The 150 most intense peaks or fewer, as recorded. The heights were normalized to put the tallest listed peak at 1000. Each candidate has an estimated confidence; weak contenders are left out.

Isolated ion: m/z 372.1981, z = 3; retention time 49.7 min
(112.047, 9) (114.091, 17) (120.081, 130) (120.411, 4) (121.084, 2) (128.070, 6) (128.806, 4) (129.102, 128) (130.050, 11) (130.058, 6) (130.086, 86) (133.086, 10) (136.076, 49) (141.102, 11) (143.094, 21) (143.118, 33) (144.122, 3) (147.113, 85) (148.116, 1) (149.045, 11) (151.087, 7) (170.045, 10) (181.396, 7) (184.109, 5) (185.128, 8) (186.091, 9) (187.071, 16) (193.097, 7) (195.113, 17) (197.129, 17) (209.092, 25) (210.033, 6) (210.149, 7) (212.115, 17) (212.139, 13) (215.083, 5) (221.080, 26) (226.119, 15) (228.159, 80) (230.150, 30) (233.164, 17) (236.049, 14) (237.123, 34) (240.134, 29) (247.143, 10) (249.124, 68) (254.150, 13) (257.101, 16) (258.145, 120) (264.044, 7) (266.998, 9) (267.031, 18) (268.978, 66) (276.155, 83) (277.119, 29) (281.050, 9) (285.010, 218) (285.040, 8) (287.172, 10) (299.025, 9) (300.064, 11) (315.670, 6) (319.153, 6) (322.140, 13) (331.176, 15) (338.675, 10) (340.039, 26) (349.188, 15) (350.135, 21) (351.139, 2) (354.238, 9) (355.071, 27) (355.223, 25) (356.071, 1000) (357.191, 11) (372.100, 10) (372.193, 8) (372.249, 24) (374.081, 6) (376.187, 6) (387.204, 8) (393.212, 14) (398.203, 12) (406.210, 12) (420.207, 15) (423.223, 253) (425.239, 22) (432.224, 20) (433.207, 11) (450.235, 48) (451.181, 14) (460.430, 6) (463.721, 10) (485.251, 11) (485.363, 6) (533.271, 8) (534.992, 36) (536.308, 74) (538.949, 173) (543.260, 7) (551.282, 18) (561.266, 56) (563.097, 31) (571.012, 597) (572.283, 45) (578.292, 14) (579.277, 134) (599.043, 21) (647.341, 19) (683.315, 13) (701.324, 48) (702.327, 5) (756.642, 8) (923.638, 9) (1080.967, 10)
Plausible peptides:
1) KTYGEIFEK, probability 0.99
Formula: C52H79N11O16; Share of listed intensity explained: 30%; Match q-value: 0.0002; Source protein: NADH dehydrogenase [ubiquinone] 1 subunit C2 (NDUFC2, O95298); Organism: Homo sapiens; Precursor neutral mass: 1113.572 Da
Matched peaks:
y3	423.223
b5	579.277
F immonium	120.081
y1-H2O	129.102
y2-H2O	258.145
y1-NH3	130.086
y1	147.113
y2	276.155
y4	536.308
b5-H2O	561.266
Y immonium	136.076
b4	450.235
b2	230.150
YGE internal	350.135
b4-H2O	432.224
y5-H2O	647.341
a5	551.282
y3 2+	212.115
TYGE internal	451.181
b3	393.212
TYG internal	322.140
b2-H2O	212.139
b4-NH3	433.207
b3-NH3	376.187
YGE internal 13C	351.139
F immonium 13C	121.084
y1 13C	148.116

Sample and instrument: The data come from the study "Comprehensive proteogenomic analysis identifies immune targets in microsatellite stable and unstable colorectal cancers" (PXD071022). Organism: Homo sapiens. Recorded for this sample: material: primary tumor tissue (colon); clinical group: gastrointestinal stromal tumor; extract: HLA class I peptides (W6/32 immunoprecipitation). Keep in mind that nobody digested this sample with a protease before measuring it. The peptides were measured on Orbitrap Ascend.